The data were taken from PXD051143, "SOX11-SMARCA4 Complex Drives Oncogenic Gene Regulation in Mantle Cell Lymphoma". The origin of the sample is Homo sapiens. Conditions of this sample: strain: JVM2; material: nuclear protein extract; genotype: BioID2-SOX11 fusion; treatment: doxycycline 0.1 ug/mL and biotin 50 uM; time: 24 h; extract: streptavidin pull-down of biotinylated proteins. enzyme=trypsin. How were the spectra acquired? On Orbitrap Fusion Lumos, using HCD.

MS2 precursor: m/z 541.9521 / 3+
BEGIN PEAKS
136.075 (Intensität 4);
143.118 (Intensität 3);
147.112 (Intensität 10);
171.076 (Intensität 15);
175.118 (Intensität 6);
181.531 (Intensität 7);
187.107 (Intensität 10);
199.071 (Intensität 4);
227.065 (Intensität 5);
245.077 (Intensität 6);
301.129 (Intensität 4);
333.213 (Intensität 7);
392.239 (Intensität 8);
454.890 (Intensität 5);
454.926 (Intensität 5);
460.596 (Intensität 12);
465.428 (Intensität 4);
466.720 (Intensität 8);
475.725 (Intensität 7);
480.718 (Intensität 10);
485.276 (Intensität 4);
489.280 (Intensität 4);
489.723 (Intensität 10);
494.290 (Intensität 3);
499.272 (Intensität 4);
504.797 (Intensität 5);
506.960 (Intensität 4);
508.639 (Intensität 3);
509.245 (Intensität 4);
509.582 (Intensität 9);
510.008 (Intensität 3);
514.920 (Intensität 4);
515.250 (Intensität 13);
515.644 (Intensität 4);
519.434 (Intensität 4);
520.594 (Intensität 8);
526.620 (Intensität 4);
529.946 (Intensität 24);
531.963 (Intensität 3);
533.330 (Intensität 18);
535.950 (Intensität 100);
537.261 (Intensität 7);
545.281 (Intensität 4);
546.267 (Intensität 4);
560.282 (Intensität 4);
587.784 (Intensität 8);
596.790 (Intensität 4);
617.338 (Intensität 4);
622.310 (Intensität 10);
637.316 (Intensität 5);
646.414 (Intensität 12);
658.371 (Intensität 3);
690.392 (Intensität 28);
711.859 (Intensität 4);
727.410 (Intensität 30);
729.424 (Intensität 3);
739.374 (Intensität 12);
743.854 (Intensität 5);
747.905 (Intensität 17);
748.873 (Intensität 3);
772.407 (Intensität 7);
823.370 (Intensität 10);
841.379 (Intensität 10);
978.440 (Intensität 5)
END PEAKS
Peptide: EDSQRPGAHLTVK(+58.01)K [fair]
Precursor neutral mass: 1622.834 Da
Peak identities: {"147.112": "y1", "227.065": "b2-H2O", "245.077": "b2", "333.213": "y2", "392.239": "y6 2+", "460.596": "y12 3+", "480.718": "b9-H2O 2+", "489.723": "b9 2+", "504.797": "y9 2+", "533.330": "y4", "535.950": "precursor-H2O 3+", "537.261": "b10-H2O 2+", "546.267": "b10 2+", "587.784": "b11-H2O 2+", "596.790": "b11 2+", "637.316": "b12-H2O 2+", "646.414": "y5", "690.392": "y12 2+", "739.374": "b13 2+", "747.905": "y13 2+", "823.370": "b8-H2O", "841.379": "b8", "978.440": "b9"}